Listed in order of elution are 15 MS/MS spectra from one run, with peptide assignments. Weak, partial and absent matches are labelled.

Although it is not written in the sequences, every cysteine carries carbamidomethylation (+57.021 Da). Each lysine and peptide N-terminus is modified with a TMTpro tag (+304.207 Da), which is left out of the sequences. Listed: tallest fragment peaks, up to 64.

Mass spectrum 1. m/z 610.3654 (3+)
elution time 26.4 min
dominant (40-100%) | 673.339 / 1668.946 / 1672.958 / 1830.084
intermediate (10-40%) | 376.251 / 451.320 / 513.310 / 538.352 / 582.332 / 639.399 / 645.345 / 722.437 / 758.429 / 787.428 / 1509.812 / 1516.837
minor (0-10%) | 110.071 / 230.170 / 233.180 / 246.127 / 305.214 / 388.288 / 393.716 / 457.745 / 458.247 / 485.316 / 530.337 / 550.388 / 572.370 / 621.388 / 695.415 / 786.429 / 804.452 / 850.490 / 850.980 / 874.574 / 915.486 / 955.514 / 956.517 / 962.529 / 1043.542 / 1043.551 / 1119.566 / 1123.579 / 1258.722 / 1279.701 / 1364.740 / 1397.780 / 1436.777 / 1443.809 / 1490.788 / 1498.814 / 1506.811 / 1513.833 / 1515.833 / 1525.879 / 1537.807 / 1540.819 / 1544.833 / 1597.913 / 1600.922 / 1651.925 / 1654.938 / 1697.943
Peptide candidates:
1. HKPGGGDVK, carrying a sodium ion in place of a proton (+21.982 Da) at an undetermined site: long shot
Assignments: 451.320 [y1+]; 550.388 [y2+]; 955.514 [y7+]; 874.574 [b2+]; 1279.701 [b7+]; 110.071 [imm. H]; 305.214 [cleaved tag]

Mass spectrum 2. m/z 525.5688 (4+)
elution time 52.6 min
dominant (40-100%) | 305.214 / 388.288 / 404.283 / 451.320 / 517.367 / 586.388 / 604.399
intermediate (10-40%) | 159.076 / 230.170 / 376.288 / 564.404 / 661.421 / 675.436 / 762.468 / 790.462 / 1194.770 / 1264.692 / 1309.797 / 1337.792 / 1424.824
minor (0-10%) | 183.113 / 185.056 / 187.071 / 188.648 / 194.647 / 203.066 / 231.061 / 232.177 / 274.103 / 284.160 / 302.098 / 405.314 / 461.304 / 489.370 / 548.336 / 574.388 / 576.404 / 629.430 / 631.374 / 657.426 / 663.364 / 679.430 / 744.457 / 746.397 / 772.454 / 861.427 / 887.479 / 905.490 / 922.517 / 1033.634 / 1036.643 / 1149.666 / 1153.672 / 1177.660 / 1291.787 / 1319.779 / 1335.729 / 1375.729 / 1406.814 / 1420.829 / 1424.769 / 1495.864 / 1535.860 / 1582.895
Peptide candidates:
1. VLSADDKTN[Ammonia-loss]IK: likely
Assignments: 451.320 [y1+]; 564.404 [y2+]; 661.421 [y3+]; 762.468 [y4+]; 1194.770 [y5+]; 1309.797 [y6+]; 1424.824 [y7+]; 1495.864 [y8+]; 1582.895 [y9+]; 404.283 [b1+]; 517.367 [b2+]; 604.399 [b3+]; 675.436 [b4+]; 790.462 [b5+]; 905.490 [b6+]; 1337.792 [b7+]; 1535.860 [b9+]; 744.457 [y4-H2O+]; 1291.787 [y6-H2O+]; 1406.814 [y7-H2O+]; 586.388 [b3-H2O+]; 657.426 [b4-H2O+]; 772.454 [b5-H2O+]; 887.479 [b6-H2O+]; 1319.779 [b7-H2O+]; 1420.829 [b8-H2O+]; 376.288 [a1+]; 489.370 [a2+]; 576.404 [a3+]; 159.076 [SA internal]; 187.071 [AD internal]; 203.066 [DD-CO internal]; 231.061 [DD internal]; 274.103 [SAD internal]; 302.098 [ADD internal]; 548.336 [DK internal]; 631.374 [KTN[Ammonia-loss] internal]; 663.364 [DDK internal]; 746.397 [DKTN[Ammonia-loss] internal]; 305.214 [cleaved tag]

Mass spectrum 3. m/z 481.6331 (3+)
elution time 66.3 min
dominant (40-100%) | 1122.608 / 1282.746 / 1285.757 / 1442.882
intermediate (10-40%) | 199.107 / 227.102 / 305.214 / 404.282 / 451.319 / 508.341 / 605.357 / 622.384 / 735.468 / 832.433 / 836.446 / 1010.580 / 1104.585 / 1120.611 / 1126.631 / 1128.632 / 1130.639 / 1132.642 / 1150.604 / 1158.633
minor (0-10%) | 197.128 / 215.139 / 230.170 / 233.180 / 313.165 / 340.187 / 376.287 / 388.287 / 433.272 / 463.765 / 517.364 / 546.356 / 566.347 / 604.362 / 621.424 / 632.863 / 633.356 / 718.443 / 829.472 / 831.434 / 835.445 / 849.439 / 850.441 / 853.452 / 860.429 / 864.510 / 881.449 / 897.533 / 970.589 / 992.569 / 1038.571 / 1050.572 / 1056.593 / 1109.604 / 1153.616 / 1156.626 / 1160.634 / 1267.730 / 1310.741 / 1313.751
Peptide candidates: none found

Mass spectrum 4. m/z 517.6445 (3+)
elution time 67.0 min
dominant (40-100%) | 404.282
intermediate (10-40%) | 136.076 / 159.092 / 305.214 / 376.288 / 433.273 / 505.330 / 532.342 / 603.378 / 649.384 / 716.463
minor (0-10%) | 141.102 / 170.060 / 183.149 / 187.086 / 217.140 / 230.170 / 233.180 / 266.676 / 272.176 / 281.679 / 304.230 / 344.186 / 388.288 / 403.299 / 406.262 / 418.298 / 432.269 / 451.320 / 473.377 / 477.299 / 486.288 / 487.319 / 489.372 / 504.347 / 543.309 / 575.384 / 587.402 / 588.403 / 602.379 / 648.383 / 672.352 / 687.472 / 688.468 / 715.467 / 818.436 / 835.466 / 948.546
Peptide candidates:
1. QVALWDT[Dehydrated]K: toss-up
2. QVALWD[Dehydrated]TK: long shot
The site of the modification is ambiguous.
Assignments, taking the likeliest candidate: 451.320 [y1+]; 649.384 [y3+]; 835.466 [y4+]; 948.546 [y5+]; 433.273 [b1+]; 532.342 [b2+]; 603.378 [b3+]; 716.463 [b4+]; 818.436 [y4-NH3+]; 504.347 [a2+]; 575.384 [a3+]; 688.468 [a4+]; 159.092 [imm. W]; 305.214 [cleaved tag]

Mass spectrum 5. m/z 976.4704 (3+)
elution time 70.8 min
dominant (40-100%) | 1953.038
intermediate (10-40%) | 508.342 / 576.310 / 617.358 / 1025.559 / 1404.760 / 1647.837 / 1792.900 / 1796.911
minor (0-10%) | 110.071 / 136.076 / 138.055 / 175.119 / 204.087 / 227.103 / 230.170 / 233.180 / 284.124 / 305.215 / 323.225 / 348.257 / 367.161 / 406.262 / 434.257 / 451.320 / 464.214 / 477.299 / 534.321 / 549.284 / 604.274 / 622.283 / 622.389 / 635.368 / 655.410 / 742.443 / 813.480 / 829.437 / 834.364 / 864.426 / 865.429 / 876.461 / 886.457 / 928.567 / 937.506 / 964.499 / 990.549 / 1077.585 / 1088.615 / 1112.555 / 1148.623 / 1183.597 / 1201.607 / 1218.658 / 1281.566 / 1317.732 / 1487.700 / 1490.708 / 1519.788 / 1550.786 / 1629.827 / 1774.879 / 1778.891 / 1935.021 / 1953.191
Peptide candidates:
1. TAGT[Phospho]PDGPEAPPGPDASPDASFGK: toss-up
2. TAGTPDGPEAPPGPDAS[Phospho]PDASFGK: long shot
The site of the modification is ambiguous.
Assignments, taking the likeliest candidate: 451.320 [y1+]; 508.342 [y2+]; 655.410 [y3+]; 742.443 [y4+]; 813.480 [y5+]; 1025.559 [y7+]; 406.262 [b1+]; 477.299 [b2+]; 534.321 [b3+]; 1281.566 [b10+]; 617.358 [b4-H3PO4+]; 829.437 [b6-H3PO4+]; 886.457 [b7-H3PO4+]; 1112.555 [b9-H3PO4+]; 1183.597 [b10-H3PO4+]; 284.124 [GPE internal]; 367.161 [PDGP internal]; 464.214 [PPGPD internal]; 305.215 [cleaved tag]

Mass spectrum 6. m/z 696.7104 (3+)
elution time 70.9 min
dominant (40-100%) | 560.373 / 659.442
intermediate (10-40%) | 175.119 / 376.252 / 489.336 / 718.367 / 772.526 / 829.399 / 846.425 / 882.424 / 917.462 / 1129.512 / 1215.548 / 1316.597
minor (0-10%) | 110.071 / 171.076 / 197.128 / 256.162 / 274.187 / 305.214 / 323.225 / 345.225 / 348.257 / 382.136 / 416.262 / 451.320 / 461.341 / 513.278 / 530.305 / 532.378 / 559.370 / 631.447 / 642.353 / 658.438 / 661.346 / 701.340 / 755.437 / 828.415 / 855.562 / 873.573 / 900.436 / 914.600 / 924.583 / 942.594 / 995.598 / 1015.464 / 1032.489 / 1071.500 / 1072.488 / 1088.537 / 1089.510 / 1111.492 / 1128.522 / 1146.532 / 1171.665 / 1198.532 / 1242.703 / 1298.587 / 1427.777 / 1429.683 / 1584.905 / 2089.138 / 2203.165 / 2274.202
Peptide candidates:
1. AIAVLTS[Dehydrated]GGDAQGMNAAVR: very likely
Assignments: 175.119 [y1+]; 274.187 [y2+]; 345.225 [y3+]; 416.262 [y4+]; 530.305 [y5+]; 661.346 [y6+]; 718.367 [y7+]; 846.425 [y8+]; 917.462 [y9+]; 1032.489 [y10+]; 1089.510 [y11+]; 1146.532 [y12+]; 1215.548 [y13+]; 1316.597 [y14+]; 1429.683 [y15+]; 376.252 [b1+]; 489.336 [b2+]; 560.373 [b3+]; 659.442 [b4+]; 772.526 [b5+]; 873.573 [b6+]; 942.594 [b7+]; 1171.665 [b10+]; 1242.703 [b11+]; 1427.777 [b13+]; 513.278 [y5-NH3+]; 701.340 [y7-NH3+]; 829.399 [y8-NH3+]; 900.436 [y9-NH3+]; 1015.464 [y10-NH3+]; 1071.500 [y11-H2O+]; 1072.488 [y11-NH3+]; 1128.522 [y12-H2O+]; 1129.512 [y12-NH3+]; 1198.532 [y13-NH3+]; 1298.587 [y14-H2O+]; 855.562 [b6-H2O+]; 924.583 [b7-H2O+]; 348.257 [a1+]; 461.341 [a2+]; 532.378 [a3+]; 631.447 [a4+]; 914.600 [a7+]; 171.076 [TS[Dehydrated] internal]; 305.214 [cleaved tag]

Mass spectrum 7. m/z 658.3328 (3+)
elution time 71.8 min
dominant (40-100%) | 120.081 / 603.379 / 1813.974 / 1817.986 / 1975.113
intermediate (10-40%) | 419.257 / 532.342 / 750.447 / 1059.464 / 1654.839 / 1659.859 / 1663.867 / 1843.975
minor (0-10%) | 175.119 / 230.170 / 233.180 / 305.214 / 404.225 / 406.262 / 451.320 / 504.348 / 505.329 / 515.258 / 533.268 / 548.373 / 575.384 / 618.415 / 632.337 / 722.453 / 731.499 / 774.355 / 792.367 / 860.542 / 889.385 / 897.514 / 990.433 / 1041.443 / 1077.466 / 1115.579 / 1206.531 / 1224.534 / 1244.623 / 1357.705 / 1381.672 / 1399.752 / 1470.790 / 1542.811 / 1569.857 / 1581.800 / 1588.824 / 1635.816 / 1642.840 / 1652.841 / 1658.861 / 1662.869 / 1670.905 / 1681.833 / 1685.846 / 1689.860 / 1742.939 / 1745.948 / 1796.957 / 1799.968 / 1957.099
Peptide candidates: no peptide assigned

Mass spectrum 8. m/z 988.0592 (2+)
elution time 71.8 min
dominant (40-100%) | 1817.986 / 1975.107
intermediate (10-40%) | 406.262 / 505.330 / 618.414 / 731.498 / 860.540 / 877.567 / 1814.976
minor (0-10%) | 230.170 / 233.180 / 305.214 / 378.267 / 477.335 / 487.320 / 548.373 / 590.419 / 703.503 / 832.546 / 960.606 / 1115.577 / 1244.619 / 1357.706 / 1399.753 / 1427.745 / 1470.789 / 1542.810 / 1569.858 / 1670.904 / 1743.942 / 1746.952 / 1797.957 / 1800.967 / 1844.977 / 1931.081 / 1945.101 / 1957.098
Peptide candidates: no peptide assigned

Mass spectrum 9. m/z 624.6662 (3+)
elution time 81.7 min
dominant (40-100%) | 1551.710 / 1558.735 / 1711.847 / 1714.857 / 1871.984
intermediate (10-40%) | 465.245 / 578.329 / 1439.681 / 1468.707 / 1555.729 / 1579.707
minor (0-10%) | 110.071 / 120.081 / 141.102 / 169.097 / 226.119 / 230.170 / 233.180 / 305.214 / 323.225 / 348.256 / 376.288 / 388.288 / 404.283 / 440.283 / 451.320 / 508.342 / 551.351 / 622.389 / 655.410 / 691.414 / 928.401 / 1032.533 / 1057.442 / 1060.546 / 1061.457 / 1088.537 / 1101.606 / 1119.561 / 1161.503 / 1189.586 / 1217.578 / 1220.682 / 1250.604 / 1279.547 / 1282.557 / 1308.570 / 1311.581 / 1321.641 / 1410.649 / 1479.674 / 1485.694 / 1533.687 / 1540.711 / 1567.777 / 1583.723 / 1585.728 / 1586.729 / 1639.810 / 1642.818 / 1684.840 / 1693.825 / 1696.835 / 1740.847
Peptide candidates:
1. VFAMSPEEFGK plus a sodium ion in place of a proton (+21.982 Da), site not determined: toss-up
Assignments: 451.320 [y1+]; 508.342 [y2+]; 655.410 [y3+]; 1032.533 [y6+]; 1119.561 [y7+]; 1250.604 [y8+]; 1321.641 [y9+]; 1468.707 [y10+]; 404.283 [b1+]; 551.351 [b2+]; 622.389 [b3+]; 1088.537 [b7+]; 1217.578 [b8+]; 376.288 [a1+]; 1060.546 [a7+]; 1189.586 [a8+]; 1871.984 [p+]; 120.081 [imm. F]; 305.214 [cleaved tag]

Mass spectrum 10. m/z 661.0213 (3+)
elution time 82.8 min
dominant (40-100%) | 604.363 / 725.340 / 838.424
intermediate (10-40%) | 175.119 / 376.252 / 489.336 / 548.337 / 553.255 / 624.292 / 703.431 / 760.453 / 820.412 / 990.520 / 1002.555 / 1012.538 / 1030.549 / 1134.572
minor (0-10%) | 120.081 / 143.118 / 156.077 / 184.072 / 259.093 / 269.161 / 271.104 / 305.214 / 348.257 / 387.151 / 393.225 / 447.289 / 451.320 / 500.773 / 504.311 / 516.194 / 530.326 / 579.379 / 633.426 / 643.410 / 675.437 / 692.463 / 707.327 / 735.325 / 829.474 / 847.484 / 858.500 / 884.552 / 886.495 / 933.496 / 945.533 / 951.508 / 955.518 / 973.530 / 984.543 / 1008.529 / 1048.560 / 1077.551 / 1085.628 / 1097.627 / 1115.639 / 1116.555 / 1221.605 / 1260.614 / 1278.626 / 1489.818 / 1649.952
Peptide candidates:
1. ALDVGSGS[Dehydrated]GILTACFAR: very likely
Assignments: 175.119 [y1+]; 393.225 [y3+]; 553.255 [y4+]; 624.292 [y5+]; 725.340 [y6+]; 838.424 [y7+]; 951.508 [y8+]; 1008.529 [y9+]; 1077.551 [y10+]; 1134.572 [y11+]; 1221.605 [y12+]; 1278.626 [y13+]; 376.252 [b1+]; 489.336 [b2+]; 604.363 [b3+]; 703.431 [b4+]; 760.453 [b5+]; 847.484 [b6+]; 973.530 [b8+]; 1030.549 [b9+]; 707.327 [y6-H2O+]; 820.412 [y7-H2O+]; 933.496 [y8-H2O+]; 990.520 [y9-H2O+]; 1116.555 [y11-H2O+]; 1260.614 [y13-H2O+]; 829.474 [b6-H2O+]; 886.495 [b7-H2O+]; 955.518 [b8-H2O+]; 1012.538 [b9-H2O+]; 348.257 [a1+]; 675.437 [a4+]; 945.533 [a8+]; 1002.555 [a9+]; 184.072 [GS[Dehydrated]G internal]; 271.104 [GSGS[Dehydrated] internal]; 120.081 [imm. F]; 305.214 [cleaved tag]

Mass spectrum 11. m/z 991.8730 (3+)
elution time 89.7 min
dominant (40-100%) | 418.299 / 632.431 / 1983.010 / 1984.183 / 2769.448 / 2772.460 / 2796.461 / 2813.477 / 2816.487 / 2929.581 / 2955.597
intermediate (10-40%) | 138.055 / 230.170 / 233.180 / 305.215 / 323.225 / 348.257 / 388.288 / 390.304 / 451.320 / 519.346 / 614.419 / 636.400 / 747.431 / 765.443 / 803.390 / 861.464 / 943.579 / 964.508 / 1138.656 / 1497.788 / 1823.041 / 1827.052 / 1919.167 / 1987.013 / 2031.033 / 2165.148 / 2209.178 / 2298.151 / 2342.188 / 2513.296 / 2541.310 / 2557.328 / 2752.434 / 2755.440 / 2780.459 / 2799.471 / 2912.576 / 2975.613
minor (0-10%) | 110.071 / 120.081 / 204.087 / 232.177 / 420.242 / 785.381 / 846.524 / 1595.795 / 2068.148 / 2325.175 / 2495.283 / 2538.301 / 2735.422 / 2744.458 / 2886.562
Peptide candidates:
1. ITLPVDFVTADKFDENAK and a calcium ion in place of two protons (+37.947 Da), position not fixed by the fragments: toss-up
Assignments: 451.320 [y1+]; 636.400 [y3+]; 765.443 [y4+]; 1497.788 [y7+]; 2031.033 [y12+]; 2342.188 [y15+]; 418.299 [b1+]; 519.346 [b2+]; 632.431 [b3+]; 943.579 [b6+]; 2209.178 [b14+]; 747.431 [y4-H2O+]; 1595.795 [y8-NH3+]; 2325.175 [y15-NH3+]; 2538.301 [y17-H2O+]; 614.419 [b3-H2O+]; 390.304 [a1+]; 120.081 [imm. F]; 305.215 [cleaved tag]

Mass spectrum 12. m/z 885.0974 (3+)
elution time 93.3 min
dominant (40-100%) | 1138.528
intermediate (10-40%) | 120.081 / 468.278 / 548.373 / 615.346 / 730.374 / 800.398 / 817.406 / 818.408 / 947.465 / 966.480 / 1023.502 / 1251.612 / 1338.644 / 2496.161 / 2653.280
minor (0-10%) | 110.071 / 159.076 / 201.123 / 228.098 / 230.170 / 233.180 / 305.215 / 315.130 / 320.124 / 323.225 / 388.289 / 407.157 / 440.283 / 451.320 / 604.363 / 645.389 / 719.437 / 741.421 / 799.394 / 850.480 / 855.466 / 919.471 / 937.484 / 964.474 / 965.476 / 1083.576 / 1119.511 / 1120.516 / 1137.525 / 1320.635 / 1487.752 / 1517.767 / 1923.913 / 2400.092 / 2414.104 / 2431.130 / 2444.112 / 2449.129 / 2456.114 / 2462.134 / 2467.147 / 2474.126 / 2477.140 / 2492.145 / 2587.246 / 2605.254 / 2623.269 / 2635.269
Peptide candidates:
1. YFDSFGDLSSASAIMGNPK and a calcium ion in place of two protons (+37.947 Da), position not fixed by the fragments: very likely
Assignments: 451.320 [y1+]; 548.373 [y2+]; 719.437 [y4+]; 850.480 [y5+]; 1923.913 [y16+]; 468.278 [b1+]; 615.346 [b2+]; 730.374 [b3+]; 817.406 [b4+]; 964.474 [b5+]; 645.389 [y3-NH3+]; 799.394 [b4-H2O+]; 440.283 [a1+]; 2653.280 [p+]; 407.157 [DSFG internal]; 120.081 [imm. F]; 305.215 [cleaved tag]

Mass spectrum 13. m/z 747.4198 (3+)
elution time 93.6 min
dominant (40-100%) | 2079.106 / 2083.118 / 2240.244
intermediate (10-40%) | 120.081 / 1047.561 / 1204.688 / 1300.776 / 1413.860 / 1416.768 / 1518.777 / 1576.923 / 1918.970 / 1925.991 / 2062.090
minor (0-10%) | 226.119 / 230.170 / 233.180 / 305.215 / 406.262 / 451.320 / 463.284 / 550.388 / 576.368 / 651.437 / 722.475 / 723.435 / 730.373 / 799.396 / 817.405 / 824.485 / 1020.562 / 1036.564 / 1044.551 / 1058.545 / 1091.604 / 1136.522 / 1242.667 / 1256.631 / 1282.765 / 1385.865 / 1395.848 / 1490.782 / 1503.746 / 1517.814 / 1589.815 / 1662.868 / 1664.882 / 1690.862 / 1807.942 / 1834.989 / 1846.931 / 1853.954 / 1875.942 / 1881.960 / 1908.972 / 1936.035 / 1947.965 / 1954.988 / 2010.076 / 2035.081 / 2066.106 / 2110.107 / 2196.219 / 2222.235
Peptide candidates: unknown

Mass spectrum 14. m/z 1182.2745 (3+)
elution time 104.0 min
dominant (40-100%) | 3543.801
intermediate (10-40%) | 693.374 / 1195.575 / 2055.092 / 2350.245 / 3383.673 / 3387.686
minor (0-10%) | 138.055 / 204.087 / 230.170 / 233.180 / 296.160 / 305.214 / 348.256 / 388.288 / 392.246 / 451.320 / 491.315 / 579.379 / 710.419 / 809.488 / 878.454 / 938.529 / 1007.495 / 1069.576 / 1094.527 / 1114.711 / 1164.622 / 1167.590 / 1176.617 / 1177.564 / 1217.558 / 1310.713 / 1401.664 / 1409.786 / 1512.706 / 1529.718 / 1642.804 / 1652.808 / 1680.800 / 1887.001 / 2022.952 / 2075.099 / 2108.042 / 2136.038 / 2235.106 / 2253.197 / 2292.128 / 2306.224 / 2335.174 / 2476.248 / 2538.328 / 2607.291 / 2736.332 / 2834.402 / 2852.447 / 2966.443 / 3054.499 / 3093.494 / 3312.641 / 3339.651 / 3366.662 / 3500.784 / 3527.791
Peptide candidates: no reliable match

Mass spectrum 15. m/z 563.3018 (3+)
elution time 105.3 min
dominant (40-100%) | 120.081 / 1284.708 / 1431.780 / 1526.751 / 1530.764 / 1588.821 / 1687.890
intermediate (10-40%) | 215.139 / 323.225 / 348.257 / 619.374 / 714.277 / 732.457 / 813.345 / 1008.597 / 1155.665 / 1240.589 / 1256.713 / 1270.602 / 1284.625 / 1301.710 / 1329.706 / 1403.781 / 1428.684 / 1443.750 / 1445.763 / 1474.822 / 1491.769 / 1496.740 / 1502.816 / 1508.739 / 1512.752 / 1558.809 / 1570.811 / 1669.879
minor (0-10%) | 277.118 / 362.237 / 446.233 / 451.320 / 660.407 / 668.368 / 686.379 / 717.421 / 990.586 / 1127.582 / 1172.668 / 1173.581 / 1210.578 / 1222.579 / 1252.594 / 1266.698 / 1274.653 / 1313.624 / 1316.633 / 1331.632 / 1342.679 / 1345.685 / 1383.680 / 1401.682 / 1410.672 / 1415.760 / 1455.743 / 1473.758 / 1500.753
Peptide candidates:
1. LGGSLIVAFEGSPV plus a calcium ion in place of two protons (+37.947 Da), site not determined: toss-up
Assignments: 215.139 [y2+]; 1270.602 [y13+]; 619.374 [b4+]; 732.457 [b5+]; 1329.706 [b10+]; 1473.758 [b12+]; 1570.811 [b13+]; 1252.594 [y13-H2O+]; 1455.743 [b12-H2O+]; 1301.710 [a10+]; 1445.763 [a12+]; 1687.890 [p+]; 120.081 [imm. F]

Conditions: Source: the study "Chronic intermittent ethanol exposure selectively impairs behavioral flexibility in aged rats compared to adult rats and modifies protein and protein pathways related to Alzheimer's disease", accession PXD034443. The sample is from Rattus norvegicus. Conditions of this sample: material: hippocampus; time: aged (70 weeks old at start); tmt mix: ethanol gavage and water gavage rats; fraction: 10. Proteins were subjected to digestion with trypsin. Instrument for these spectra: Q Exactive HF.